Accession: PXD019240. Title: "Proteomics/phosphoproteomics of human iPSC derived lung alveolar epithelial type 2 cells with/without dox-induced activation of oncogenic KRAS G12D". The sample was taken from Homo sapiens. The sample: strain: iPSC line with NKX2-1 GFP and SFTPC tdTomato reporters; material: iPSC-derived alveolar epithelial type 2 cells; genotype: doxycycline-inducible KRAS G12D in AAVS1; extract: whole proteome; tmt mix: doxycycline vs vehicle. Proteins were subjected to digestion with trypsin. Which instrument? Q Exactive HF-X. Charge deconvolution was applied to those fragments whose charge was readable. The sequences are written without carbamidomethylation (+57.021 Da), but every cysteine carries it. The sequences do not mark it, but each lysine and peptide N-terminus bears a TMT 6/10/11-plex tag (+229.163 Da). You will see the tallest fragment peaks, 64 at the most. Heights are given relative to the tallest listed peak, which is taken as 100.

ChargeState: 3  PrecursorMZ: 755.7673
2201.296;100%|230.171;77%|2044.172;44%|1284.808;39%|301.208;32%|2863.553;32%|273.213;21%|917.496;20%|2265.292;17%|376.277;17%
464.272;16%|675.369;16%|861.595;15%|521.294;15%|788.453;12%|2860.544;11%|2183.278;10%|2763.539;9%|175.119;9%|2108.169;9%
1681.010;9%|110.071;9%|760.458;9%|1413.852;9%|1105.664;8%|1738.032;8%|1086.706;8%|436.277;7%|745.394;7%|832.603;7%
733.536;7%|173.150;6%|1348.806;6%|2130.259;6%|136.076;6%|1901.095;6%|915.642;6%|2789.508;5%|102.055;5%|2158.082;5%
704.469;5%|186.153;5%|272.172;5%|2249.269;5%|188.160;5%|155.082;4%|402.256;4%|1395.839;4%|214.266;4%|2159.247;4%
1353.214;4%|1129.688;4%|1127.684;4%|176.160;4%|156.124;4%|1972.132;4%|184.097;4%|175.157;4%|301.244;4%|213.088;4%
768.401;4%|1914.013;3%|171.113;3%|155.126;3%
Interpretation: AYGPGIEPTGNM[+15.9949]VKK
Reliability: 0.99
Elemental formula: C93[13C]12H172N21[15N]3O28S
Monoisotopic mass: 2264.2807 Da
Error: -0.3 ppm
Bonds covered: 9 of 14
Protein: Filamin-A (FLNA, P21333)
Residues: 286-300
Taxon: Homo sapiens
Measured neutral mass: 2264.280 Da
Labelled peaks:
- 102.055: Imm-E
- 136.076: Imm-Y
- 230.171: tag ion
- 273.213: a1
- 301.208: b1
- 376.277: y1
- 436.277: a2
- 464.272: b2
- 521.294: b3
- 675.369: b5
- 733.536: y2
- 760.458: a6
- 788.453: b6
- 832.603: y3
- 915.642: y4-CH4SO
- 917.496: b7
- 1086.706: y6-CH4SO
- 1284.808: y8-CH4SO
- 1348.806: y8
- 1413.852: y9-CH4SO
- 1681.010: y12-CH4SO
- 1738.032: y13-CH4SO
- 1901.095: y14-CH4SO
- 2265.292: p